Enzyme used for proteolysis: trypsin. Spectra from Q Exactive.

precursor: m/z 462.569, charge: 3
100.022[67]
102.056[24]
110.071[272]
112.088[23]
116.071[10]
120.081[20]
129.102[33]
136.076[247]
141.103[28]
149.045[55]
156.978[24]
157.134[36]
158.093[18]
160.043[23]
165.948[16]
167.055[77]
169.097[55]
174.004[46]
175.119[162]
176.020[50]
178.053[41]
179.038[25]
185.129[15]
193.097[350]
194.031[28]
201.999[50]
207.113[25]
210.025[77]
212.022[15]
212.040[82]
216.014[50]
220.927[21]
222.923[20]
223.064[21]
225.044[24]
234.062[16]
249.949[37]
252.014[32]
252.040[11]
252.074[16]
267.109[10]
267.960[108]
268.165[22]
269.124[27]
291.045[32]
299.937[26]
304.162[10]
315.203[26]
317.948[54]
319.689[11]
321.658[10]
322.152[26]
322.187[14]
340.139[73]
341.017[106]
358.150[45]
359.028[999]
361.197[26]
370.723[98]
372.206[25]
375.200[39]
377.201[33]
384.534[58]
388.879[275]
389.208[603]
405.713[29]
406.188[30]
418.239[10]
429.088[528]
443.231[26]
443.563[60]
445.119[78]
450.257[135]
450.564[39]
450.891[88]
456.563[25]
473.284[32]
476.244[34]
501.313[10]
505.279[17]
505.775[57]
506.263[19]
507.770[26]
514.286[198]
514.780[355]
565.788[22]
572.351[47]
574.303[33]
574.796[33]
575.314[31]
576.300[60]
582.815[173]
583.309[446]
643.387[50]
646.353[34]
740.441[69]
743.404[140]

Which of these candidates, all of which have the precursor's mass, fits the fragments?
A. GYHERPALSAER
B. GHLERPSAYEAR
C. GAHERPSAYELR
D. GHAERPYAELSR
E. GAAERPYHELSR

Pick A, GYHERPALSAER.

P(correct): 99%
Labelled peaks: 175.12: y1, 304.16: y2, 375.20: y3, 575.31: y5, 646.35: y6, 743.40: y7, 372.21: y7 2+, 450.26: y8 2+, 514.78: y9 2+, 583.31: y10 2+, 389.21: y10 3+, 443.56: y11 3+, 358.15: b3, 322.15: b5 2+, 158.09: y1-NH3, 505.78: y9-H2O 2+, 574.30: y10-H2O 2+, 574.80: y10-NH3 2+, 340.14: b3-H2O, 193.10: a2, 456.56: precursor-H2O 3+, 102.06: imm E, 110.07: imm H, 112.09: imm R-NH3, 136.08: imm Y